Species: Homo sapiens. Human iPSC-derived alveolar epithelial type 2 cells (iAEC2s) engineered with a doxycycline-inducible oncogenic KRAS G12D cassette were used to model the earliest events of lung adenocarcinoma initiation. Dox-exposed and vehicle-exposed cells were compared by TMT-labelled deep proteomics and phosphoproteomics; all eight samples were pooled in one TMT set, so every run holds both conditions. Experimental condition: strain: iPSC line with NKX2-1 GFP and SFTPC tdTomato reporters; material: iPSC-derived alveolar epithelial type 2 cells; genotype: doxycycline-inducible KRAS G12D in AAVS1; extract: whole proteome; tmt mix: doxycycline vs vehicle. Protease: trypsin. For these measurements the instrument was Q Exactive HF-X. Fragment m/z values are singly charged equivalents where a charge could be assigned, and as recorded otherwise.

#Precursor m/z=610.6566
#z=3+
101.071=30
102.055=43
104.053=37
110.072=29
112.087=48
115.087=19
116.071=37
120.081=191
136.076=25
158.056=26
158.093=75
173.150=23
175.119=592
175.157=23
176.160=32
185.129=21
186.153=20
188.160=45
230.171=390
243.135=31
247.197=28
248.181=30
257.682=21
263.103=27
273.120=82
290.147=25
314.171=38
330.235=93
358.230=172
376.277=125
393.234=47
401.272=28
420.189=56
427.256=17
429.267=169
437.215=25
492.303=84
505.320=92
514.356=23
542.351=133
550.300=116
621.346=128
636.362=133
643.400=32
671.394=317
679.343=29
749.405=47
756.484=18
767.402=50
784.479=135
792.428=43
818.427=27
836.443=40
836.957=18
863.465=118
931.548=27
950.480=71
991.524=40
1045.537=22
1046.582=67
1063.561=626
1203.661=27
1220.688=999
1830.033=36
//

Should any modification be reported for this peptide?
Yes, modified as follows: a TMT 6/10/11-plex tag on the N-terminus and a TMT 6/10/11-plex tag on K11.

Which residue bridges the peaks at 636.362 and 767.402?
Gap 131.040: methionine (M), residue mass 131.040.

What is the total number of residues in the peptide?
Peptide length = 11 residues.

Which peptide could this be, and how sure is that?
[TMT6plex]-YVEQSNLMMEK[TMT6plex] [almost certain, 99%]

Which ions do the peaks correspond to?
b7 1063.56 | cleaved tag 230.17 | y3 636.36 | b3 621.35 | y1 376.28 | y5-17 863.47 | y2 505.32 | b2 492.30 | b6 950.48 | y4 767.40 | b4 749.41 | b1 393.23 | Imm-E 102.06 | b5 836.44 | Imm-M 104.05 | Imm-Q 101.07 | b5-18 818.43 | Imm-Y 136.08

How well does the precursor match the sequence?
Calculation gives m/z 610.6562, hence an error of +0.6 ppm.

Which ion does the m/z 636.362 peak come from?
m/z 636.362 is identified as y3, representing the last 3 residues (MEK), charge 1+.

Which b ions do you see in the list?
b1, b2, b3, b4, b5, b6 and b7.

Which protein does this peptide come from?
FK506-binding protein 15 (FKBP15, Q5T1M5), residues 605 to 615.